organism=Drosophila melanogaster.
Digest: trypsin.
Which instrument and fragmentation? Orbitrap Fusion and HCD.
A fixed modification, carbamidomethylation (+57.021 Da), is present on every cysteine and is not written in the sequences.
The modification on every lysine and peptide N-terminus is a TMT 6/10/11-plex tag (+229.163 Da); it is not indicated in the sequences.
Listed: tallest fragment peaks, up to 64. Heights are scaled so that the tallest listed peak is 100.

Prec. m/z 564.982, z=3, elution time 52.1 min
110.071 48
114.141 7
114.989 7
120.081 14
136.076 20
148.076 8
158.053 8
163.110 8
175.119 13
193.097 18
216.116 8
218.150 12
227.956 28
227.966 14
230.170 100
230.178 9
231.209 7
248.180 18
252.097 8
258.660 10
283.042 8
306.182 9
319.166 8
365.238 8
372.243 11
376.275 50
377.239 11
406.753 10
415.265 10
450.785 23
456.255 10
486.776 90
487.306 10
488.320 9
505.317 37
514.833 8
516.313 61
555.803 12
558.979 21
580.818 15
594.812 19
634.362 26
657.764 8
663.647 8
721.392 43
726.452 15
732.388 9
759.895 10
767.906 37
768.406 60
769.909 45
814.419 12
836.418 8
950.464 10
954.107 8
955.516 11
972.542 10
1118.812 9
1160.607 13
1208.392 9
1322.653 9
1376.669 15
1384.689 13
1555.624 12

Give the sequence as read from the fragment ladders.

Precursor: m/z 564.982; charge: 3+; neutral mass: 1691.924 Da.

Beginning at water plus a proton (19.018), read the y ions from the C-terminus:
y1 376.275: +357.257 = K(+229.16)
y2 505.317: +129.042 = E
y3 634.362: +129.045 = E
y4 721.392: +87.030 = S
y5 836.418: +115.026 = D
y6 950.464: +114.046 = N
y8 1160.607: +210.143 = possibly L/I + P
From the last y ion to the whole peptide (MH+): 532.32 = possibly F + R, after taking off the terminal +229.16

For the b series, read from the N-terminus and start from a proton (1.007):
b1 377.239: +376.232 = F with the terminal +229.16
b ion 972.542: +595.303 = a gap, left open

The complement of y 1160.607 lies 156.09 from b 377.239: R

Combined: FR(210.143 Da)NDSEEK. These steps give only the mass of each gap.

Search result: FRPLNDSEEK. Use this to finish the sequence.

210.143: PL, 210.137 by calculation
Peptide mass: 1691.925 Da (calculated).

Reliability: 99%
Annotated peaks: 120.081 [imm. F], 230.170 [cleaved tag], 258.660 [b(2)-NH3++], 372.243 [b(4)++], 376.275 [y(1)], 377.239 [b(1)], 486.776 [b(6)++], 487.306 [y(2)-H2O], 505.317 [y(2)], 516.313 [b(2)-NH3], 558.979 [precursor-H2O+++], 594.812 [b(8)++], 634.362 [y(3)], 721.392 [y(4)], 726.452 [b(4)-NH3], 836.418 [y(5)], 950.464 [y(6)], 955.516 [b(6)-NH3], 972.542 [b(6)], 1160.607 [y(8)]